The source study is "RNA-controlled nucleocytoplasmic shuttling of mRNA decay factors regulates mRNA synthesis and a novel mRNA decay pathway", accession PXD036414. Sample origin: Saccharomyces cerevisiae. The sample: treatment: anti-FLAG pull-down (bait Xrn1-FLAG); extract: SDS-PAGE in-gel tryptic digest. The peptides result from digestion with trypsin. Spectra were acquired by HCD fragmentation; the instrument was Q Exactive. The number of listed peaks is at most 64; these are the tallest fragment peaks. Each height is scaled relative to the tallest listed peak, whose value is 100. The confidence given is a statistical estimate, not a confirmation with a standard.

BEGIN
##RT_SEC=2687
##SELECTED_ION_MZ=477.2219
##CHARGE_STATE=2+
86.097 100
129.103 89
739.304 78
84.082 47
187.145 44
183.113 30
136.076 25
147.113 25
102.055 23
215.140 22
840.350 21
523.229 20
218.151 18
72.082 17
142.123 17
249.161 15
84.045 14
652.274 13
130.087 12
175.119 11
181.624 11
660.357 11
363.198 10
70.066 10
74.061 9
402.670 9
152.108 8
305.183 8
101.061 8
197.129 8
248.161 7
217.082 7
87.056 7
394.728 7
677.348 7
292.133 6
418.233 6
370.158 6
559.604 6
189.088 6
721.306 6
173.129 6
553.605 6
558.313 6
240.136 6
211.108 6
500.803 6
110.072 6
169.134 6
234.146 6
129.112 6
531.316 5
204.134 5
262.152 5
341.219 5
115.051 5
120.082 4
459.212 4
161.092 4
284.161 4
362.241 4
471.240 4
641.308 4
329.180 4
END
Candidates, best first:
  LTSEC[+57.0215]TSR: 0.99
Modified residues: carbamidomethylation on C5
Elemental formula: C36H64N12O16S
Calculated mass: 952.4284 Da
Protein match: Importin subunit beta-3 (PSE1, P32337)
Taxon: Saccharomyces cerevisiae
Precursor neutral mass: 952.429 Da
Stretches of unproven order: none
Fragment assignments: y1 (175.12), y2 (262.15), y3 (363.20), y4 (523.23), y5 (652.27), y6 (739.30), y6^2+ (370.16), y7 (840.35), b2 (215.14), y6-18 (721.31), b2-18 (197.13), b3-18 (284.16), a2 (187.15), T immonium (74.06), E-18 immonium (84.05), L/I immonium (86.10), E immonium (102.06), R immonium (129.11)